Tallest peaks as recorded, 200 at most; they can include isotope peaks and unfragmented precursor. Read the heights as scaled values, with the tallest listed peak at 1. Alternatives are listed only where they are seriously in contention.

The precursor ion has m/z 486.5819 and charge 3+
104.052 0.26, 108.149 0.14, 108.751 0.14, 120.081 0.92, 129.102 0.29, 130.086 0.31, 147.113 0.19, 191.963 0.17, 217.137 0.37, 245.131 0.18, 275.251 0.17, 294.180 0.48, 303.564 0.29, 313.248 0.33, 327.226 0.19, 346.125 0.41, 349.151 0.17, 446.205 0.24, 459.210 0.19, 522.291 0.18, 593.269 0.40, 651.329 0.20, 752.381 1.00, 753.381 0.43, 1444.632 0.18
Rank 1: MLSNFLTEDLFK
Certainty: confident
Bonds covered: 8 of 11 | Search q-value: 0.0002 | Stretches of unproven order: M1-L2, S3-N4, D9-L10
Peaks accounted for:
147.113,y1
294.180,y2
522.291,y4
651.329,y5
752.381,y6
245.131,b2
446.205,b4
593.269,b5
129.102,y1-H2O
130.086,y1-NH3
217.137,a2
346.125,TED internal
349.151,SNF internal
459.210,LTED internal
104.052,M immonium
120.081,F immonium
753.381,y6 M+1

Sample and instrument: Species sampled: Bos taurus. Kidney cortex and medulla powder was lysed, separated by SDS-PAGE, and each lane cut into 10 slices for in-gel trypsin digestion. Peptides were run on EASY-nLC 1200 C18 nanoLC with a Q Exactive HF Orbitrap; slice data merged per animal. Sample conditions: strain: German Holstein; material: kidney cortex and medulla; medium: total mixed ration, 15% crude protein. The sample was digested using trypsin. Mass spectrometer: Q Exactive HF.